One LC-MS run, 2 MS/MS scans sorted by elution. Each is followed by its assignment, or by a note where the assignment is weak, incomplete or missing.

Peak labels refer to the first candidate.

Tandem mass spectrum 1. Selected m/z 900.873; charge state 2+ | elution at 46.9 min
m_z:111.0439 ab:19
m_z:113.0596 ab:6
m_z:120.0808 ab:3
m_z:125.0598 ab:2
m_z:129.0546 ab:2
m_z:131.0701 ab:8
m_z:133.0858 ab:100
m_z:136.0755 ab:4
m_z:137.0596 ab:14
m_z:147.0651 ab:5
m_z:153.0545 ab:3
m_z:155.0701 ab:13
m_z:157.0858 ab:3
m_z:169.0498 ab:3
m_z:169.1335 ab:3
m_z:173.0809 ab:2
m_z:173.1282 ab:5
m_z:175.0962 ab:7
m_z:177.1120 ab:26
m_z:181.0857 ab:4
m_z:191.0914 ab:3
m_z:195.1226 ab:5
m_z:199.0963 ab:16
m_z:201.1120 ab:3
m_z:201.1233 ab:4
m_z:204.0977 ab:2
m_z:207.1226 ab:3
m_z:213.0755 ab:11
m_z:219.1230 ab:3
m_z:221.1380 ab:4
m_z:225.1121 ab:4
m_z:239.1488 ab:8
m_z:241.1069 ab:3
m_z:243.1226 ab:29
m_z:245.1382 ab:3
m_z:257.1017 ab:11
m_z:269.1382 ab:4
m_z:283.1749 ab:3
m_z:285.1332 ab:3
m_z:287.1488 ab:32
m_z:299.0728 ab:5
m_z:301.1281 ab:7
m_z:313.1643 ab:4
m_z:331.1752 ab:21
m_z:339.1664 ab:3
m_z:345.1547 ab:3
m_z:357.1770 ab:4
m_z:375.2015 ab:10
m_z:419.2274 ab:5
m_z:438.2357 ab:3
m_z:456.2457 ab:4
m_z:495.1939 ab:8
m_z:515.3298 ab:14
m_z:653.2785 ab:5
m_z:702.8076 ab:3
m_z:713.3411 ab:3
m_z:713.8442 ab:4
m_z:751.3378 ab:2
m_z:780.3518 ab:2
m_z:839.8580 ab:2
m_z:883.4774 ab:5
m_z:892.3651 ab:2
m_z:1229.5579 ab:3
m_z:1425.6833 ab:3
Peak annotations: -
Proposed sequence: unknown

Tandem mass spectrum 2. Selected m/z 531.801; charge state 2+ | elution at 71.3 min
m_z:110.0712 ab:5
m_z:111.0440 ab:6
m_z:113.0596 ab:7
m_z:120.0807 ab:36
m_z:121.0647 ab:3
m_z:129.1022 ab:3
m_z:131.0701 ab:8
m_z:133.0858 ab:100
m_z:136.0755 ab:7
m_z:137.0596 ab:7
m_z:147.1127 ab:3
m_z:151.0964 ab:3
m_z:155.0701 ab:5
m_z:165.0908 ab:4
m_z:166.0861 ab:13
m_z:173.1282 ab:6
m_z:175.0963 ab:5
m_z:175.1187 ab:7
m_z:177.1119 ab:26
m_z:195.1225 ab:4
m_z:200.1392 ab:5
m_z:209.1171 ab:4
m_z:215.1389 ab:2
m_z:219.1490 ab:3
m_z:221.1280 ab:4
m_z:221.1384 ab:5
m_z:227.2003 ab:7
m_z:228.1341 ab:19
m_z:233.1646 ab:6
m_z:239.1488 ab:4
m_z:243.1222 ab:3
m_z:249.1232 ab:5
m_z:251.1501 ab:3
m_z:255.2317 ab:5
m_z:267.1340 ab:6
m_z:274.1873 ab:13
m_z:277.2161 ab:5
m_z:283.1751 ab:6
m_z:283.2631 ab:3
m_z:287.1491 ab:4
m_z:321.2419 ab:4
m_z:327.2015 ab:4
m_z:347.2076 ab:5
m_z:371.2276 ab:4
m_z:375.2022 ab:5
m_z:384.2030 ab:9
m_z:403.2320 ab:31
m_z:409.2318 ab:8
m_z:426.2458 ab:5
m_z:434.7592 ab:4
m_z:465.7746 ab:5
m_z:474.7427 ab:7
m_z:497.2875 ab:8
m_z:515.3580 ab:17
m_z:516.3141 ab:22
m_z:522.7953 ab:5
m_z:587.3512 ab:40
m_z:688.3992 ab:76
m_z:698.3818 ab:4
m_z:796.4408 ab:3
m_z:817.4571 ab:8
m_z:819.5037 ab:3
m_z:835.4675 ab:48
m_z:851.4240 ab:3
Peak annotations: y1 175.1187; y2 274.1873; y3 403.2320; y4 516.3141; y5 587.3512; y6 688.3992; y7 835.4675; b3 228.1341; b4 375.2022; y7-H2O 817.4571; y7-H2O++ 409.2318; y8-H2O++ 465.7746; a3 200.1392; a4 347.2076; precursor-H2O++ 522.7953; int. FT-CO 221.1280; int. FT 249.1232; imm. F 120.0807
Proposed sequence: GGLFTALEVR, probability 99%

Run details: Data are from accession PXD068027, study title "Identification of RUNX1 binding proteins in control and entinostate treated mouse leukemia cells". Biological source: Mus musculus. The study asks which proteins bind the transcription factor RUNX1 in mouse leukemia cells and whether the interactions depend on HDAC1. Mouse CM+ (Cbfb-MYH11) leukemia cells were treated with the HDAC inhibitor entinostat or DMSO for 24 h, and nuclear lysates were immunoprecipitated with anti-RUNX1 antibody for label-free proteomics (four control and five treated replicates). Recorded for this sample: strain: CM+ leukemia cells (Cbfb+/56M, Mx1-Cre+), mixed C57BL/6;129S background; material: leukemia cells, nuclear lysate; health: acute myeloid leukemia; treatment: vehicle (DMSO); time: 24 h; extract: anti-RUNX1 immunoprecipitation. The peptides come from proteins digested with trypsin. Run on Orbitrap Fusion Lumos, fragmented with HCD.